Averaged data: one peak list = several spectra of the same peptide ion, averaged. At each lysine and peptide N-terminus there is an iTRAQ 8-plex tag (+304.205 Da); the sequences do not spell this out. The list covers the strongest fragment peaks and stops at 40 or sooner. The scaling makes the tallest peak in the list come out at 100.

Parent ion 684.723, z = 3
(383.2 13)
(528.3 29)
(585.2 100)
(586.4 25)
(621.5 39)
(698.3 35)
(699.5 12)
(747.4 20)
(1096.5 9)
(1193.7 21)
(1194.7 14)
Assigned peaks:
y4: 528.3
y5: 585.2
y6: 698.3
y9: 1096.5
y10: 1193.7
b8++: 621.5
y5 13C: 586.4
y6 13C: 699.5
y10 13C: 1194.7
Match: VNLDIPWVILGHSER 90%
Elemental formula: C87[13C]7H150N25[15N]O25; Matched intensity: 90%; Bond coverage: 6 of 14; Protein match: Triosephosphate isomerase, cytosolic (CTIMC, P48491); Residues: 85-99

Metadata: The sample was obtained from Arabidopsis thaliana. MS/MS fragmentation: CID. Fragment masses are of low resolution, good to about 0.5 m/z.